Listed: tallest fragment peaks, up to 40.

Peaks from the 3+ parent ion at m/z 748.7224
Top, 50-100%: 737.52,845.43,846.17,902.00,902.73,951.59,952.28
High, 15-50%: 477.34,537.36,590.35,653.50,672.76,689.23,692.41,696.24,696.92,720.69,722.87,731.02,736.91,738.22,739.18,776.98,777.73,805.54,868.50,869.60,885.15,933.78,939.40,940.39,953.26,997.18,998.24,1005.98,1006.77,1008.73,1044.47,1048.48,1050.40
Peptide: GTAIVLHLKDEQADYLNESK
Reliability: 99%
Modifications: none
Molecular formula: C98H158N26O34
Calculated mass: 2243.1434 Da
Cleavages seen: 14 of 19
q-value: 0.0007
Precursor neutral mass: 2243.145 Da
Order not shown by the fragments: G1-T2, E11-Q12, D14-Y15, N17-E18, S19-K20
Marked peaks:
- 951.59: y16^2
- 902.00: y15^2
- 845.43: y14^2
- 939.40: y8
- 868.50: y7
- 672.76: y17^3
- 689.23: b13^2
- 720.69: y12^2
- 776.98: y13^2
- 590.35: y5
- 805.54: b8
- 1005.98: b18^2
- 997.18: b18-18^2
- 696.24: y18^3
- 933.78: b9
- 1048.48: b10
- 940.39: y8+i
- 692.41: b7
- 477.34: y4
- 537.36: b6-18
- 653.50: b12^2
- 869.60: y7+i

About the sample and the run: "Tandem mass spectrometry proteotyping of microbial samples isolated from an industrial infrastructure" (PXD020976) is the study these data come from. Proteins were cut into peptides with trypsin. Instrument: LTQ Orbitrap. Low-resolution MS/MS; allow 0.5 m/z on fragment masses.